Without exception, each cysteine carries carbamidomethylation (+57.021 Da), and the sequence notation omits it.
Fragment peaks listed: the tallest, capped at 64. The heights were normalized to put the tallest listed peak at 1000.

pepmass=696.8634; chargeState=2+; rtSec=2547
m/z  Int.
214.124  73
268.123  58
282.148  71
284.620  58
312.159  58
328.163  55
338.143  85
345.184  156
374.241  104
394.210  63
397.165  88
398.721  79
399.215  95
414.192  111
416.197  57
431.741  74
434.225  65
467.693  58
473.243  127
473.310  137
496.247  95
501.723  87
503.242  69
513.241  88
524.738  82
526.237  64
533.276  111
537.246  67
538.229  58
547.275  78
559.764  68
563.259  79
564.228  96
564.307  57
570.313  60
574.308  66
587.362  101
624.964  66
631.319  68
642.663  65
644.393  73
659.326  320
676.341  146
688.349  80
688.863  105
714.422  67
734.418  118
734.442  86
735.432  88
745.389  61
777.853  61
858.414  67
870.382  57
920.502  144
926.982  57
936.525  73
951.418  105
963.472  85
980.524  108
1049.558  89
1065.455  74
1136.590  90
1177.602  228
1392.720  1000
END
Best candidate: SKEQWFNVNLK (0.99)
PTMs: none; Monoisotopic mass: 1391.7197 Da; Backbone bonds with an ion: 7 of 10; Measured neutral mass: 1391.712 Da
Fragment annotation:
* 328.16 = int(NVN)
* 345.18 = b3
* 374.24 = y3
* 473.24 = b4
* 473.31 = y4
* 587.36 = y5
* 631.32 = a5
* 659.33 = b5
* 688.35 = parent-NH3++
* 734.42 = y6
* 920.50 = y7
* 1177.60 = y9

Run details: The study characterises the host–parasite interface between Ligula intestinalis plerocercoids and their fish host, the common bream. Proteomes of tegumental washes from the parasite surface and of body cavity washes from infected and uninfected bream were compared, with each sample run in duplicate. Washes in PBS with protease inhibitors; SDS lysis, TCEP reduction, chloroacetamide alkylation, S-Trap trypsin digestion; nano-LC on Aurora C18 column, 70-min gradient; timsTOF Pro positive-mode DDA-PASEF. The sample: extract: PBS wash with protease inhibitors. Peptides were generated by digestion with trypsin. Measurements were performed with timsTOF Pro as the instrument.